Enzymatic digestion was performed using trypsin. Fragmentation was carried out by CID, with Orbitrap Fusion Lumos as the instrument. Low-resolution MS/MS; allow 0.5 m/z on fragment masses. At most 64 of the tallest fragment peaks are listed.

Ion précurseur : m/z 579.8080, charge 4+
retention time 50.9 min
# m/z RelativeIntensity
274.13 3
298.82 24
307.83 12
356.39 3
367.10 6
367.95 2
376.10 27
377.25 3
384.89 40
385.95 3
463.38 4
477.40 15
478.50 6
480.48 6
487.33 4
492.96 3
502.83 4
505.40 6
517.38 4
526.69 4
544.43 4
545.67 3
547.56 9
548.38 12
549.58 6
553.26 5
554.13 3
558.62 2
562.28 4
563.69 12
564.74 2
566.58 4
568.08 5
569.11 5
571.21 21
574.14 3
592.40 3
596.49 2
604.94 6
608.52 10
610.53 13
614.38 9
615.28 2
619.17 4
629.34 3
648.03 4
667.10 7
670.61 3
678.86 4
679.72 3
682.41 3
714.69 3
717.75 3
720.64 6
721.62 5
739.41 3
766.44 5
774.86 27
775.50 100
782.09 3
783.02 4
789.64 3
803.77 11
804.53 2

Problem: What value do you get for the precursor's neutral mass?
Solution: 2315.203 Da, obtained as 4 × (m/z − 1.00728).

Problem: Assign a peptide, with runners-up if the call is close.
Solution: (tmt)-RPSPYEMEITDGPHTK(tmt), probability 99%

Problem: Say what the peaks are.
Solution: 376.10 y1 +K(tmt); 477.40 y2 +T; 614.38 y3 +H; 307.83 y3 2+; 384.89 y5 2+ +GP; 610.53 b8 2+; 774.86 b11 2+ +ITD; 803.77 b12 2+ +G; 377.25 y1 M+1; 478.50 y2 M+1; 615.28 y3 M+1

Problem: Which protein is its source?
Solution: T-cell acute lymphocytic leukemia protein 1 (TAL1, P17542), residues 170 to 185.